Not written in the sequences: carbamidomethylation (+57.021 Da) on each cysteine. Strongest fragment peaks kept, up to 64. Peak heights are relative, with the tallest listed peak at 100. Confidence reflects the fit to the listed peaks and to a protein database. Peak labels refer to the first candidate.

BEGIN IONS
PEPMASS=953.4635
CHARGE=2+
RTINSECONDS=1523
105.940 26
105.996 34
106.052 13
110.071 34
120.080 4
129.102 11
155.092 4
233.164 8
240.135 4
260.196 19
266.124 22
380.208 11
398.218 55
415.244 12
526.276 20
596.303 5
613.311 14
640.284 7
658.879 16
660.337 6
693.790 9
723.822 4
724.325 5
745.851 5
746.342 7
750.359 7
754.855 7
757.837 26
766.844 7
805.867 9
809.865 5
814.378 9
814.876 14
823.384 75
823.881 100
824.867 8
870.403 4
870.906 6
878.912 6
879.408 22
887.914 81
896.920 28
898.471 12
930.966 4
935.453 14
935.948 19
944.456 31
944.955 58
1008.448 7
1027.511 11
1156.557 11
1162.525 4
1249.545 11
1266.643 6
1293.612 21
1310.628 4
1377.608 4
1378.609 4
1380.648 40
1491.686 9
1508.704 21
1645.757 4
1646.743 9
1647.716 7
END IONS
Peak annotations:
260.196  y2 +KL
898.471  y7
1027.511  y8 +E
1156.557  y9 +E
1380.648  y11 +SH
1508.704  y12 +Q
754.855  y12++
1645.757  y13 +H
823.384  y13++
398.218  b3 +FLH
526.276  b4 +Q
613.311  b5 +S
750.359  b6 +H
879.408  b7 +E
1008.448  b8 +E
723.822  b11++ +REH[Oxidation]
887.914  b14++ +AEK
596.303  y5-NH3
1491.686  y12-NH3
745.851  y12-H2O++
746.342  y12-NH3++
814.378  y13-H2O++
380.208  b3-H2O
878.912  b14-H2O++
233.164  a2
944.456  prec-H2O++
944.955  prec-NH3++
266.124  int HQ
110.071  H immonium
120.080  F immonium
724.325  b11++ 13C
814.876  y13-H2O++ 13C
823.881  y13++ 13C
Best match: FLHQSHEEREH[Oxidation]AEKL
Estimated probability: 70%
Measured neutral mass: 1904.912 Da

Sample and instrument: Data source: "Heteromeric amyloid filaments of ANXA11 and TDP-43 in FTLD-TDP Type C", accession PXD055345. Species of origin: Homo sapiens. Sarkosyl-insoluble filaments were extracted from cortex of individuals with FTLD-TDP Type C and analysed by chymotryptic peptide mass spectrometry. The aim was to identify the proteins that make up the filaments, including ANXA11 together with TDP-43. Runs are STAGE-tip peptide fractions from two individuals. Sample conditions: material: prefrontal cortex, sarkosyl-insoluble filament extract; clinical group: FTLD-TDP type C; extract: sarkosyl-insoluble, chymotrypsin digest; fraction: 1. The digest was prepared with chymotrypsin. How were the spectra acquired? On Q Exactive Plus, using HCD.